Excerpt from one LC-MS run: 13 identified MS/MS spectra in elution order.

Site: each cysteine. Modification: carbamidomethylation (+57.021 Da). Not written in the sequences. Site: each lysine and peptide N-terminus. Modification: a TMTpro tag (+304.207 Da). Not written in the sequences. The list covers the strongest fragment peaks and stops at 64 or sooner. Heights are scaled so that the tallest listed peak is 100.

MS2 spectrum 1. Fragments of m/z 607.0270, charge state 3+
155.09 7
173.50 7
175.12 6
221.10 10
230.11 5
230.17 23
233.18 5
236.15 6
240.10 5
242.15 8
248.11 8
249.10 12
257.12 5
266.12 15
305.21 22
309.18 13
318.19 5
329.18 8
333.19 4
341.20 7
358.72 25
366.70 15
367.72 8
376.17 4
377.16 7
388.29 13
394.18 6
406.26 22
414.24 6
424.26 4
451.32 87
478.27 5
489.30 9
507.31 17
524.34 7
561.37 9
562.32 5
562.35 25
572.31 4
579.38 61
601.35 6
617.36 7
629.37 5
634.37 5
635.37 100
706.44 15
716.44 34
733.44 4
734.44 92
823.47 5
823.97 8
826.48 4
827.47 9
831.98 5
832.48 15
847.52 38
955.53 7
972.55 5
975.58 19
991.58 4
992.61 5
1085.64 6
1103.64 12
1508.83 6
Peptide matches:
#1 TTQVIQQHQK	near certain, 99%
Elemental formula: C67[13C]14H137N19[15N]4O23 | Cleavages seen: 9 of 9 | From protein: N-acetylgalactosamine-6-sulfatase (Galns, Q32KJ6) | Species: Rattus norvegicus | Neutral mass: 1818.059 Da
Peaks accounted for: 635.37 [b3]; 734.44 [b4]; 451.32 [y1]; 579.38 [y2]; 847.52 [b5]; 716.44 [y3]; 562.35 [y2-NH3]; 358.72 [y3²⁺]; 305.21 [whole tag]; 406.26 [b1]; 975.58 [b6]; 507.31 [b2]; 706.44 [a4]; 266.12 [internal QH]; 1103.64 [b7]; 827.47 [y4-NH3]; 489.30 [b2-H2O]; 561.37 [y2-H2O]; 242.15 [internal IQ]; 329.18 [internal TQV]; 617.36 [b3-H2O]; 955.53 [y5-NH3]; 1085.64 [y6]; 394.18 [internal QQH]; 414.24 [y4-NH3²⁺]; 601.35 [precursor-NH3³⁺]; 230.11 [internal TQ]; 257.12 [internal QQ]; 972.55 [y5]; 478.27 [y5-NH3²⁺]; 826.48 [y4-H2O]

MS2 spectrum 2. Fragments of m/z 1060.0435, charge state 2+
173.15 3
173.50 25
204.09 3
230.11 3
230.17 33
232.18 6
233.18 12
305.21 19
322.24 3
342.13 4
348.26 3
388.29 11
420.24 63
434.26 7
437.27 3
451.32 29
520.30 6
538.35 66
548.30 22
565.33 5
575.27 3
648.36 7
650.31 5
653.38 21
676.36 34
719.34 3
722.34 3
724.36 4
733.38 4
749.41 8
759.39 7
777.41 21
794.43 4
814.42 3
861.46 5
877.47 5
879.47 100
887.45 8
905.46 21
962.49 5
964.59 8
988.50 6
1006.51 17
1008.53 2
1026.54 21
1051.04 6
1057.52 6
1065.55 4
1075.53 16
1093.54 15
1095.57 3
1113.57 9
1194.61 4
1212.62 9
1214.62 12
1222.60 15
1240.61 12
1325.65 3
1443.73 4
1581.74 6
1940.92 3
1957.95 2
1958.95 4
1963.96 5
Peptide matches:
#1 DQQTQTSFPEDSK	near certain, 99%
Elemental formula: C78[13C]14H145N19[15N]4O33 | Cleavages seen: 11 of 12 | From protein: RCG45278, isoform CRA_a (Jcad, A6K9F8) | Species: Rattus norvegicus | Neutral mass: 2118.072 Da
Peaks accounted for: 879.47 [y5]; 538.35 [y2]; 420.24 [b1]; 676.36 [b3]; 451.32 [y1]; 548.30 [b2]; 905.46 [b5]; 777.41 [b4]; 653.38 [y3]; 1026.54 [y6]; 305.21 [whole tag]; 1006.51 [b6]; 1075.53 [b7-H2O]; 1222.60 [b8-H2O]; 1093.54 [b7]; 1240.61 [b8]; 1214.62 [y8]; 1113.57 [y7]; 1212.62 [a8]; 749.41 [a4]; 887.45 [b5-H2O]; 648.36 [a3]; 759.39 [b4-H2O]; 520.30 [a2]; 1051.04 [precursor-H2O²⁺]; 988.50 [b6-H2O]; 1581.74 [b11]; 877.47 [a5]; 861.46 [y5-H2O]; 1065.55 [a7]; 1443.73 [y10]; 342.13 [internal PED]; 1325.65 [y9-NH3]; 230.11 [internal QT]; 1095.57 [y7-H2O]; 1008.53 [y6-H2O]

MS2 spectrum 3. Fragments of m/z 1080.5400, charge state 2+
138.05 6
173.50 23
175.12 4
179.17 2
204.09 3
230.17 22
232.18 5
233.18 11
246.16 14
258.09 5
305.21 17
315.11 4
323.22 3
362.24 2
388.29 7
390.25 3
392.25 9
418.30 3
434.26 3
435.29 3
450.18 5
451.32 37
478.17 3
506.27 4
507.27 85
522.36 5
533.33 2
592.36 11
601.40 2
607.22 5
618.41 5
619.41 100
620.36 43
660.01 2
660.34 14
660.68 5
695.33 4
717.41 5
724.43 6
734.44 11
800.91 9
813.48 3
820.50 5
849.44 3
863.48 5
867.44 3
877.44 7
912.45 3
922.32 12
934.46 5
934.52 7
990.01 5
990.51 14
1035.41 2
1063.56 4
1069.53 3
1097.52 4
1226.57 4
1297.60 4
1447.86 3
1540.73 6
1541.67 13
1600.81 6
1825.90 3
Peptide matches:
#1 SDLPCGYEAEDPAK	near certain, 99%
Elemental formula: C81[13C]14H148N18[15N]4O32S | Cleavages seen: 13 of 13 | From protein: Kinesin heavy chain isoform 5A (Kif5a, Q6QLM7) | Species: Rattus norvegicus | Neutral mass: 2159.065 Da
Peaks accounted for: 619.41 [y3]; 507.27 [b2]; 620.36 [b3]; 451.32 [y1]; 305.21 [whole tag]; 1541.67 [b11]; 592.36 [a3]; 734.44 [y4]; 392.25 [b1]; 934.52 [y6]; 877.44 [b5]; 1540.73 [y11]; 934.46 [b6]; 717.41 [b4]; 863.48 [y5]; 607.22 [internal PCGYE]; 258.09 [internal PC]; 522.36 [y2]; 1063.56 [y7]; 1297.60 [b9]; 315.11 [internal PCG]; 1226.57 [b8]; 1097.52 [b7]; 478.17 [internal PCGY]; 849.44 [a5]; 1069.53 [a7]; 601.40 [y3-H2O]

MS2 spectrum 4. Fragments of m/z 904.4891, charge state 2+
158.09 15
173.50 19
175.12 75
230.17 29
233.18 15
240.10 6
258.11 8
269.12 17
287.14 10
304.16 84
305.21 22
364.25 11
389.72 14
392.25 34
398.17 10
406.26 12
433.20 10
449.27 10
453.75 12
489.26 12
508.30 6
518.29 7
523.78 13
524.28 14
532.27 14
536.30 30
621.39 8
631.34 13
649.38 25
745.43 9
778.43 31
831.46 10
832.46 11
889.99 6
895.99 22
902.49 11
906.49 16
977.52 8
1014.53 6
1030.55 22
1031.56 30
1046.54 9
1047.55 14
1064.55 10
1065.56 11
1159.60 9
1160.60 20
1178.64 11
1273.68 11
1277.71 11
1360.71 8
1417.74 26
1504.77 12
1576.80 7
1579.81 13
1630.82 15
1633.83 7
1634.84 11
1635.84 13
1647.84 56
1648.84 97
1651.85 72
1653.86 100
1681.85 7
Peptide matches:
#1 SGSIEQASLVVEER	near certain, 99%
Elemental formula: C70[13C]7H131N19[15N]2O28 | Cleavages seen: 13 of 13 | From protein: Regulating synaptic membrane exocytosis protein 1 (Rims1, Q9JIR4) | Species: Rattus norvegicus | Neutral mass: 1806.964 Da
Peaks accounted for: 304.16 [y2]; 175.12 [y1]; 392.25 [b1]; 778.43 [b5]; 536.30 [b3]; 649.38 [b4]; 305.21 [whole tag]; 1030.55 [y9]; 906.49 [b6]; 158.09 [y1-NH3]; 532.27 [y4]; 631.34 [y5]; 902.49 [y8]; 364.25 [a1]; 832.46 [y7 13C]; 1065.56 [b8 13C]; 287.14 [y2-NH3]; 831.46 [y7]; 449.27 [b2]; 1064.55 [b8]; 433.20 [y3]; 1159.60 [y10]; 1046.54 [b8-H2O]; 977.52 [b7]; 258.11 [internal EQ]; 621.39 [a4]; 518.29 [b3-H2O]; 508.30 [a3]; 240.10 [internal EQ-H2O]

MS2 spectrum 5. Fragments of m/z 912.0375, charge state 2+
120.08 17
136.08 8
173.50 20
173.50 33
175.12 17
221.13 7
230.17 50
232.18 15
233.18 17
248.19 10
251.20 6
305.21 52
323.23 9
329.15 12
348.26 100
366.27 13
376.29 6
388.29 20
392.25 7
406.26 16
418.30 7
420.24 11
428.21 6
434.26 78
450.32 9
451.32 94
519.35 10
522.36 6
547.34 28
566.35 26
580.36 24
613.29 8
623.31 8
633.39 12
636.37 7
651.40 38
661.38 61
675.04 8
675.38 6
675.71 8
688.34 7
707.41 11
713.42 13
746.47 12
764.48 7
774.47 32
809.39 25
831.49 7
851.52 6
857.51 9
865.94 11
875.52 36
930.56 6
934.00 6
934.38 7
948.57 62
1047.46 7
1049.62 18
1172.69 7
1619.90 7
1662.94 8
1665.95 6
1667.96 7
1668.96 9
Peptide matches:
#1 EINITPSLAEK	near certain, 99%
Elemental formula: C69[13C]14H141N15[15N]4O25 | Cleavages seen: 10 of 10 | From protein: Structural maintenance of chromosomes flexible hinge domain containing 1 (Smchd1, A0A8I6GAU4) | Species: Rattus norvegicus | Neutral mass: 1822.060 Da
Peaks accounted for: 451.32 [y1]; 434.26 [b1]; 948.57 [y6]; 661.38 [b3]; 305.21 [whole tag]; 651.40 [y3]; 875.52 [b5]; 774.47 [b4]; 547.34 [b2]; 580.36 [y2]; 1049.62 [y7]; 406.26 [a1]; 633.39 [a3]; 746.47 [y4-H2O]; 519.35 [a2]; 857.51 [b5-H2O]; 1172.69 [b8]; 764.48 [y4]; 930.56 [y6-H2O]; 851.52 [y5]

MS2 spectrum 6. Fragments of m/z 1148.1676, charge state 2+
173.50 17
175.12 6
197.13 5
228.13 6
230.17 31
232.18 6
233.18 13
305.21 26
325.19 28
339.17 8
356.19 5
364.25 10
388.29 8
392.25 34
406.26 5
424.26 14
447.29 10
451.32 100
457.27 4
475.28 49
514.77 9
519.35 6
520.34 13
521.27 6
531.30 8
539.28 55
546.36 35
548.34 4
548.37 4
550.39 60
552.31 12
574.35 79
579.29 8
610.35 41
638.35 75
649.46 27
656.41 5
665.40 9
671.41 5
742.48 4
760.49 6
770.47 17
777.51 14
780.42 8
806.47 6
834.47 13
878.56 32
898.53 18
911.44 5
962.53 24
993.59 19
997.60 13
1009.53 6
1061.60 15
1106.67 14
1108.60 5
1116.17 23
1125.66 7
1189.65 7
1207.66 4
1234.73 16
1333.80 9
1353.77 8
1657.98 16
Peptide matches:
#1 SM(+15.99)VPVQVQLDTQVVK	near certain, 99%
Elemental formula: C89[13C]14H177N21[15N]4O30S | Cleavages seen: 13 of 14 | From protein: Regulator of chromosome condensation 1 (Rcc1, A0A8I6AEW5) | Species: Rattus norvegicus | Neutral mass: 2294.321 Da
Peaks accounted for: 451.32 [y1]; 574.35 [b3-CH4SO]; 638.35 [b3]; 550.39 [y2]; 539.28 [b2]; 475.28 [b2-CH4SO]; 610.35 [a3]; 392.25 [b1]; 878.56 [y5]; 325.19 [internal PVQ]; 649.46 [y3]; 305.21 [whole tag]; 962.53 [b6]; 1116.17 [precursor-CH4SO²⁺]; 993.59 [y6]; 898.53 [b6-CH4SO]; 770.47 [b5-CH4SO]; 1234.73 [y8]; 1657.98 [y12]; 1061.60 [b7]; 1106.67 [y7]; 424.26 [internal VPVQ]; 777.51 [y4]; 834.47 [b5]; 997.60 [b7-CH4SO]; 552.31 [internal PVQVQ]; 364.25 [a1]; 1333.80 [y9]; 665.40 [internal PVQVQL]; 1353.77 [b10-CH4SO]; 1125.66 [b8-CH4SO]; 1189.65 [b8]; 228.13 [internal VQ]; 760.49 [y4-NH3]; 521.27 [b2-H2O]; 806.47 [a5]; 671.41 [b4-CH4SO]; 356.19 [internal QVQ]; 197.13 [internal VP]

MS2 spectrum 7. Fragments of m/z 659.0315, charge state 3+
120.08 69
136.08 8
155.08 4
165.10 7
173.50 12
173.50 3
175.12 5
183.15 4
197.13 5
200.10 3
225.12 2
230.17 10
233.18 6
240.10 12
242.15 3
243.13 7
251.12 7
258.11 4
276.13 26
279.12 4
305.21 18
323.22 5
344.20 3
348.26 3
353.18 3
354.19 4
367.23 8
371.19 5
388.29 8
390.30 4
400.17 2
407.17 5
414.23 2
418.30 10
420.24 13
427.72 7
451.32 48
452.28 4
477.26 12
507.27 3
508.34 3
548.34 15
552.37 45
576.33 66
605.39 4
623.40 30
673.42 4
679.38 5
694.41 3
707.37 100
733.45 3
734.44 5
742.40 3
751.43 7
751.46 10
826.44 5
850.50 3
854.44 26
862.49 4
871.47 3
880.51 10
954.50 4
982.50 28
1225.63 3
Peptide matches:
#1 DGVMFQIEQATK	near certain, 99%
Elemental formula: C75[13C]14H145N17[15N]4O26S | Cleavages seen: 11 of 11 | From protein: Mammalian ependymin-related protein 1 (Epdr1, Q5XII0) | Species: Rattus norvegicus | Neutral mass: 1974.073 Da
Peaks accounted for: 707.37 [b4]; 120.08 [immonium F]; 576.33 [b3]; 451.32 [y1]; 552.37 [y2]; 623.40 [y3]; 982.50 [b6]; 276.13 [internal FQ]; 854.44 [b5]; 305.21 [whole tag]; 548.34 [a3]; 420.24 [b1]; 240.10 [internal EQ-H2O]; 477.26 [b2]; 880.51 [y5]; 751.46 [y4]; 367.23 [y4-H2O²⁺]; 243.13 [internal IE]; 251.12 [internal MF-CO]; 371.19 [internal QIE]; 679.38 [a4]; 407.17 [internal MFQ]; 734.44 [y4-NH3]; 826.44 [a5]; 605.39 [y3-H2O]; 954.50 [a6]; 258.11 [internal EQ]; 862.49 [y5-H2O]; 279.12 [internal MF]; 733.45 [y4-H2O]; 200.10 [internal QA]; 242.15 [internal QI]; 353.18 [internal QIE-H2O]; 225.12 [internal IE-H2O]

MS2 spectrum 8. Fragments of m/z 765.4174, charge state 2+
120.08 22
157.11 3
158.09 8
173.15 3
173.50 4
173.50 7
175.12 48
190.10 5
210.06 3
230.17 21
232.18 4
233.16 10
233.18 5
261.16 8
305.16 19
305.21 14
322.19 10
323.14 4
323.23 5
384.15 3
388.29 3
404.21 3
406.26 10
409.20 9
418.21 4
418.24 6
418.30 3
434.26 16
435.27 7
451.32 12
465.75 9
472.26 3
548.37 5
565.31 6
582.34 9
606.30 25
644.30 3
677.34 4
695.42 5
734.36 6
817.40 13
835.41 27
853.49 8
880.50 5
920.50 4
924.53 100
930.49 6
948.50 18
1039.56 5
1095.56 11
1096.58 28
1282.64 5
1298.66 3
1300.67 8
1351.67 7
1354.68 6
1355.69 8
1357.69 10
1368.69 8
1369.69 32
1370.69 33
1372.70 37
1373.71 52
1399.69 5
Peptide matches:
#1 EGDAGTIFLFR	near certain, 99%
Elemental formula: C64[13C]7H109N15[15N]2O20 | Cleavages seen: 10 of 10 | From protein: DUF155 domain-containing protein (Rmnd1, Q1W176) | Species: Rattus norvegicus | Neutral mass: 1528.820 Da
Peaks accounted for: 924.53 [y8]; 175.12 [y1]; 1096.58 [y10]; 835.41 [b6]; 606.30 [b3]; 120.08 [immonium F]; 305.16 [y2-NH3]; 948.50 [b7]; 434.26 [b1]; 305.21 [whole tag]; 817.40 [b6-H2O]; 1095.56 [b8]; 322.19 [y2]; 233.16 [internal IF-CO]; 406.26 [a1]; 582.34 [y4]; 261.16 [internal IF]; 853.49 [y7]; 158.09 [y1-NH3]; 435.27 [y3]; 418.24 [y3-NH3]; 930.49 [b7-H2O]; 565.31 [y4-NH3]; 734.36 [b5]; 695.42 [y5]; 1039.56 [y9]; 677.34 [b4]; 920.50 [a7]; 157.11 [y1-H2O]

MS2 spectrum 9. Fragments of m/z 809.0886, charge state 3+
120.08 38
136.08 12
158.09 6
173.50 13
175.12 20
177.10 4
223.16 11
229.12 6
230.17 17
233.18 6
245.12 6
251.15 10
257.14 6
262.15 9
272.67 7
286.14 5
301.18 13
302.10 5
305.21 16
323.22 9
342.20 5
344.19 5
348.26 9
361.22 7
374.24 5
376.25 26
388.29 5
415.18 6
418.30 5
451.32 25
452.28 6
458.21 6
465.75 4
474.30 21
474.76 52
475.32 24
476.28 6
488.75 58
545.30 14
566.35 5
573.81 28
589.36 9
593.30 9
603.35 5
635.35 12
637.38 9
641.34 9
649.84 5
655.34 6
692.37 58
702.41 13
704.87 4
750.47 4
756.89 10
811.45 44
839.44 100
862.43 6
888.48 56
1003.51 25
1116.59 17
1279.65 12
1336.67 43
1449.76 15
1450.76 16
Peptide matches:
#1 AVCGFHLGYLDGEVELVSR	near certain, 99%
Elemental formula: C102[13C]7H170N26[15N]2O32S | Cleavages seen: 17 of 18 | From protein: Synaptic vesicle membrane protein VAT-1 homolog (Vat1, Q3MIE4) | Species: Rattus norvegicus | Neutral mass: 2424.244 Da
Peaks accounted for: 839.44 [b5]; 692.37 [b4]; 488.75 [b6²⁺]; 888.48 [y8]; 811.45 [a5]; 1336.67 [y12]; 120.08 [immonium F]; 573.81 [b8²⁺]; 376.25 [b1]; 1003.51 [y9]; 475.32 [b2]; 474.30 [y4]; 175.12 [y1]; 1116.59 [y10]; 1450.76 [y13 13C]; 305.21 [whole tag]; 1449.76 [y13]; 545.30 [b7²⁺]; 702.41 [y6]; 136.08 [immonium Y]; 1279.65 [y11]; 635.35 [b3]; 223.16 [internal HL-CO]; 251.15 [internal HL]; 348.26 [a1]; 262.15 [y2]; 361.22 [y3]; 229.12 [internal LD]; 245.12 [y2-NH3]; 415.18 [internal LDGE]; 862.43 [b13²⁺]; 158.09 [y1-NH3]; 655.34 [b9²⁺]; 342.20 [internal VEL]; 286.14 [internal LDG]; 603.35 [y5]; 302.10 [internal DGE]; 344.19 [y3-NH3]

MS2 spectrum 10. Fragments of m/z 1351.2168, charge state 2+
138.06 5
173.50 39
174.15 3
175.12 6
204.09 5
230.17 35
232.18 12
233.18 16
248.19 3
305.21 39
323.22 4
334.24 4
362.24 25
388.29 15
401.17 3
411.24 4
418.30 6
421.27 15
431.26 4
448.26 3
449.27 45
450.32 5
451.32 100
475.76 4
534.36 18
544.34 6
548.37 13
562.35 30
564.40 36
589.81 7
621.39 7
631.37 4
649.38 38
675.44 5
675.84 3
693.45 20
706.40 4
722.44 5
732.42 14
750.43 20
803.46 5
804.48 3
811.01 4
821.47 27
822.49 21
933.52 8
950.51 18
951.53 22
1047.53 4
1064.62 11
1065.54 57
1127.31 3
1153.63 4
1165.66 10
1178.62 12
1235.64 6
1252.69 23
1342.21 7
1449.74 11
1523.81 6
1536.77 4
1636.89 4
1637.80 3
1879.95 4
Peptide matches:
#1 GSLSTAEDLGDVSTLEEELK	near certain, 99%
Elemental formula: C103[13C]14H195N23[15N]4O44 | Cleavages seen: 18 of 19 | Neutral mass: 2700.419 Da
Peaks accounted for: 451.32 [y1]; 1065.54 [b8]; 449.27 [b2]; 305.21 [whole tag]; 649.38 [b4]; 564.40 [y2]; 562.35 [b3]; 821.47 [b6]; 362.24 [b1]; 1252.69 [y8]; 951.53 [y5]; 822.49 [y4]; 750.43 [b5]; 693.45 [y3]; 950.51 [b7]; 534.36 [a3]; 421.27 [a2]; 732.42 [b5-H2O]; 1178.62 [b9]; 1449.74 [b12]; 1064.62 [y6]; 1165.66 [y7]; 933.52 [y5-H2O]; 1342.21 [precursor-H2O²⁺]; 621.39 [a4]; 1523.81 [y11]; 544.34 [b3-H2O]; 1235.64 [b10]; 722.44 [a5]; 675.44 [y3-H2O]; 803.46 [b6-H2O]; 431.26 [b2-H2O]; 334.24 [a1]; 1536.77 [b13]; 631.37 [b4-H2O]; 1047.53 [b8-H2O]; 1636.89 [y12]; 1879.95 [b16]; 804.48 [y4-H2O]; 401.17 [internal DLGD]; 1637.80 [b14]

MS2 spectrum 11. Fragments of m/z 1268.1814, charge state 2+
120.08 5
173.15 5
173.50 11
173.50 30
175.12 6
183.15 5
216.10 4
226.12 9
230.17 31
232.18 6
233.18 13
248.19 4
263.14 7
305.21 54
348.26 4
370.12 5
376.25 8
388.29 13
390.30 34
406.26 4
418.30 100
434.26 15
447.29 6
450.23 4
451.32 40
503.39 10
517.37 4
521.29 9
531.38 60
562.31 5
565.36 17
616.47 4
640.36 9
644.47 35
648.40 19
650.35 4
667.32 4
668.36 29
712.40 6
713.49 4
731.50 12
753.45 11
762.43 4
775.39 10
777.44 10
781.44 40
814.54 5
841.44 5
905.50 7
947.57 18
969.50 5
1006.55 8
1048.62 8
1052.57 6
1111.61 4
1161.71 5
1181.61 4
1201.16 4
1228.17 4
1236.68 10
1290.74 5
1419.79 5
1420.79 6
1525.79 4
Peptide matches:
#1 LILSTDTLEEFQEM(+15.99)NK	near certain, 99%
Elemental formula: C99[13C]14H185N21[15N]4O37S | Cleavages seen: 14 of 15 | From protein: Ubiquinol-cytochrome-c reductase complex assembly factor 2 (Uqcc2, B5DFN3) | Species: Rattus norvegicus | Neutral mass: 2534.348 Da
Peaks accounted for: 418.30 [b1]; 531.38 [b2]; 305.21 [whole tag]; 451.32 [y1]; 644.47 [b3]; 390.30 [a1]; 648.40 [y3-CH4SO]; 947.57 [b6]; 565.36 [y2]; 731.50 [b4]; 777.44 [y4-CH4SO]; 503.39 [a2]; 1048.62 [b7]; 905.50 [y5-CH4SO]; 1052.57 [y6-CH4SO]; 1420.79 [b10 13C]; 712.40 [y3]; 1161.71 [b8]; 1290.74 [b9]; 120.08 [immonium F]; 1419.79 [b10]; 841.44 [y4]; 969.50 [y5]; 814.54 [b5-H2O]; 616.47 [a3]; 1181.61 [y7-CH4SO]; 713.49 [b4-H2O]

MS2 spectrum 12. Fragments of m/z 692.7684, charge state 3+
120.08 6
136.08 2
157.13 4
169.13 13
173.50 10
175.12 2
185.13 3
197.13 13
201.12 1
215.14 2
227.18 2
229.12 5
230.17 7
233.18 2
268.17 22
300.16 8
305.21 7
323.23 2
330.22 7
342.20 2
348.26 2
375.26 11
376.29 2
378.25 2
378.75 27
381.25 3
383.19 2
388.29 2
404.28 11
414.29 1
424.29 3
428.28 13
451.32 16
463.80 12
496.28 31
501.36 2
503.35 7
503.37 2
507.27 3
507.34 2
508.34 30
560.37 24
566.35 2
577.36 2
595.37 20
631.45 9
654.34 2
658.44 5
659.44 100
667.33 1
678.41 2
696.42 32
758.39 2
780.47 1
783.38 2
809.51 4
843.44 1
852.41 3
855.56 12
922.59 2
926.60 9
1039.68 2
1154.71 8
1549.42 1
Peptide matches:
#1 VVGVPVALDLITSGK	near certain, 99%
Elemental formula: C83[13C]14H168N18[15N]4O26 | Cleavages seen: 13 of 14 | From protein: Peroxisomal bifunctional enzyme (Ehhadh, P07896) | Species: Rattus norvegicus | Neutral mass: 2075.283 Da
Peaks accounted for: 659.44 [b4]; 696.42 [y4]; 496.28 [internal PVALD]; 508.34 [y2]; 560.37 [b3]; 268.17 [internal PVA]; 595.37 [y3]; 451.32 [y1]; 197.13 [internal VP]; 169.13 [internal VP-CO]; 855.56 [b6]; 404.28 [b1]; 926.60 [b7]; 631.45 [a4]; 1154.71 [b9]; 300.16 [internal ALD]; 503.35 [b2]; 305.21 [whole tag]; 229.12 [internal LD]; 809.51 [y5]; 157.13 [internal AL-CO]; 185.13 [internal AL]; 381.25 [internal PVAL]; 215.14 [internal IT]; 376.29 [a1]; 227.18 [internal LI]; 1039.68 [b8]; 577.36 [y3-H2O]; 678.41 [y4-H2O]; 342.20 [internal LDL]; 922.59 [y6]; 201.12 [internal LD-CO]

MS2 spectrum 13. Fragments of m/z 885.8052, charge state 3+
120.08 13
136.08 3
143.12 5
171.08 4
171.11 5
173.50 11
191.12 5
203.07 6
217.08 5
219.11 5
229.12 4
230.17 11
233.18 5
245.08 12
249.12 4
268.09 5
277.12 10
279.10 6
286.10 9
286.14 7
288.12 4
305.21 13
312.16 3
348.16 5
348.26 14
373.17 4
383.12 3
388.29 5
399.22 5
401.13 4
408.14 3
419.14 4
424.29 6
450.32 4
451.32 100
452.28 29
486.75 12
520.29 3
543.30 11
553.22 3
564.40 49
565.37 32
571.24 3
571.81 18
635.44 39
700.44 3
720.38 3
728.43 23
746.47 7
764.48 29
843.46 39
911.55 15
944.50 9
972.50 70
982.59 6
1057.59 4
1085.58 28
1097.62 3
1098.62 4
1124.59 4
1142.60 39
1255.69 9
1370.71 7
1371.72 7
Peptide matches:
#1 FLYDELGLDSTDAFEALK	near certain, 99%
Elemental formula: C110[13C]14H189N21[15N]4O38 | Cleavages seen: 16 of 17 | From protein: Prolyl endopeptidase-like (Prepl, Q5HZA6) | Species: Rattus norvegicus | Neutral mass: 2654.394 Da
Peaks accounted for: 451.32 [y1]; 972.50 [b5]; 564.40 [y2]; 1142.60 [b7]; 843.46 [b4]; 635.44 [y3]; 565.37 [b2]; 764.48 [y4]; 452.28 [b1]; 1085.58 [b6]; 728.43 [b3]; 911.55 [y5]; 120.08 [immonium F]; 305.21 [whole tag]; 245.08 [internal DE]; 277.12 [internal FE]; 1255.69 [b8]; 944.50 [a5]; 286.14 [internal GLD]; 746.47 [y4-H2O]; 1371.72 [b9 13C]; 1370.71 [b9]; 279.10 [internal YD]; 982.59 [y6]; 424.29 [a1]; 203.07 [internal DS]; 217.08 [internal TD]; 348.16 [internal AFE]; 143.12 [internal LG-CO]; 171.11 [internal LG]; 399.22 [internal LGLD]; 191.12 [internal AF-CO]; 219.11 [internal AF]; 1057.59 [a6]; 288.12 [internal TDA]; 249.12 [internal FE-CO]; 419.14 [internal DSTD]; 1098.62 [y7 13C]; 229.12 [internal LD]; 1124.59 [b7-H2O]; 373.17 [internal GLDS]; 1097.62 [y7]; 700.44 [a3]; 136.08 [immonium Y]; 408.14 [internal YDE]

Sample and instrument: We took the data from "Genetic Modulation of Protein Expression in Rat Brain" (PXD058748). Biological source: Rattus norvegicus. The sample: material: whole brain. Proteins were digested with trypsin. Instrument: Orbitrap Fusion, HCD.